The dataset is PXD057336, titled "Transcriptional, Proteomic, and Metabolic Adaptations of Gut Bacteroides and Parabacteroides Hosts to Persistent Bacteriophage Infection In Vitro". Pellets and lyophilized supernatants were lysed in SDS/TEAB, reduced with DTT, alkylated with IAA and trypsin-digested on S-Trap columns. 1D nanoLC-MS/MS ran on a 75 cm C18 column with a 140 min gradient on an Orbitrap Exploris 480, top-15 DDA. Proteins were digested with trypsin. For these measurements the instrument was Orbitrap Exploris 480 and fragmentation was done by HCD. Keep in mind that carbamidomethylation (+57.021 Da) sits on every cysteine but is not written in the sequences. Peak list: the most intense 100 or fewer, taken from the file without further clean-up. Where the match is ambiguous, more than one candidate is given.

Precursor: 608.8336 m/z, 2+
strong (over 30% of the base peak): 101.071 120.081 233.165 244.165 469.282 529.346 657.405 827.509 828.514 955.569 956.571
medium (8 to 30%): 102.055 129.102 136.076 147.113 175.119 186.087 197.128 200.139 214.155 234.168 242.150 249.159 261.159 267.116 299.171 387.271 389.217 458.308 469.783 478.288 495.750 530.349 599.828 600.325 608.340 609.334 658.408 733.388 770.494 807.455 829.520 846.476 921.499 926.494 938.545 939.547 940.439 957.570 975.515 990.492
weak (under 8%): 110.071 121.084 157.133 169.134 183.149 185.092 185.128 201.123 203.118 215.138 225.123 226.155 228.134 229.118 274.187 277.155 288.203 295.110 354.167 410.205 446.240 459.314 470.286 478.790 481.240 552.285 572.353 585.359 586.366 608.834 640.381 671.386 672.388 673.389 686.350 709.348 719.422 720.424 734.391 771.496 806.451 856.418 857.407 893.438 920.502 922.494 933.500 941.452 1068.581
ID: QLEIENFVPK
Posterior probability: 99%
Alternative assignments: nothing close
Theoretical neutral mass: 1215.6499 Da | Precursor mass error: +2.2 ppm | Share of listed intensity explained: 21% | Bonds covered: 5 of 9 | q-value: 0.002 | Stretches of unproven order: Q1-L2, E5-V8
Peak identities: a1 = 101.071; E immonium = 102.055; F immonium = 120.081; F immonium iso1 = 121.084; y1-H2O = 129.102; y1 = 147.113; a2 = 214.155; b2-NH3 = 225.123; y2-H2O = 226.155; b2 = 242.150; y2 = 244.165; b3-NH3 = 354.167; precursor-H2O^2 = 599.828; precursor-H2O^2 iso1 = 600.325; precursor^2 = 608.834; b6-H2O = 709.348; y6 = 733.388; y6 iso1 = 734.391; y7 = 846.476; b7-H2O = 856.418; b7-NH3 = 857.407; y8 = 975.515
Likely co-fragmented peptide: FIQGLQAALVR, charge 2, m/z 608.37; its peaks: y1 = 175.119; b2 = 261.159; y2 = 274.187; y3 = 387.271; b3 = 389.217; b4 = 446.240; y4 = 458.308; y5 = 529.346; y6 = 657.405; y7 = 770.494; y8 = 827.509; y9 = 955.569